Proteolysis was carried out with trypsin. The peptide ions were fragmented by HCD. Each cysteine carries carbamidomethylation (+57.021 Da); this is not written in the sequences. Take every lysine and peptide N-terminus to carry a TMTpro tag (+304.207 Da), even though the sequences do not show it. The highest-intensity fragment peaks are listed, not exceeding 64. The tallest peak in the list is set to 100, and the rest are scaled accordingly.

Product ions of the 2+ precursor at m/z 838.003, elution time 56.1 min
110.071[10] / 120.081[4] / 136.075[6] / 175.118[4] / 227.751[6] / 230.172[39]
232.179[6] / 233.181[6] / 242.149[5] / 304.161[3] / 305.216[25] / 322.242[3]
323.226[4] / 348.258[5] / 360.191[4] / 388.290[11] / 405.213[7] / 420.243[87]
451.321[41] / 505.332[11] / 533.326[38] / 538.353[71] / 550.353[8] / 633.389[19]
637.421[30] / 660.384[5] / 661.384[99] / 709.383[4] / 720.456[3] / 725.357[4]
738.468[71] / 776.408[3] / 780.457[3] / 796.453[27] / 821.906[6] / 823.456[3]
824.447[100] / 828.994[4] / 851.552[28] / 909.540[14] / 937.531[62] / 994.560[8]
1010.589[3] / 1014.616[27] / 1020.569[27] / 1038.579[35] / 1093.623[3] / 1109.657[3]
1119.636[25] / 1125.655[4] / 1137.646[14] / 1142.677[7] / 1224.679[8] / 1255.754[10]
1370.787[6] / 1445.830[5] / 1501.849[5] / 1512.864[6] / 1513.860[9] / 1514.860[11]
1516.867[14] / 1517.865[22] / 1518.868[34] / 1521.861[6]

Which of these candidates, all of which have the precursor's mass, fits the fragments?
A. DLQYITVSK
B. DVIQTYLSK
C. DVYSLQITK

Choose A, DLQYITVSK. b and y ion matches: 16 for A, 6 for B and 4 for C.

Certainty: almost certain
Explained peaks: 824.447 b4, 661.384 b3, 420.243 b1, 538.353 y2, 738.468 y4, 937.531 b5, 451.321 y1, 533.326 b2, 1038.579 b6, 637.421 y3, 851.552 y5, 1020.569 b6-H2O, 1014.616 y6, 796.453 a4, 305.216 cleaved tag, 1119.636 b7-H2O, 633.389 a3, 1137.646 b7, 909.540 a5, 505.332 a2, 1255.754 y8, 1224.679 b8, 1142.677 y7, 405.213 int. LQY, 136.075 Imm-Y, 242.149 int. LQ, 828.994 prec-H2O^2, 1125.655 y7-NH3, 1109.657 a7, 720.456 y4-H2O, 1010.589 a6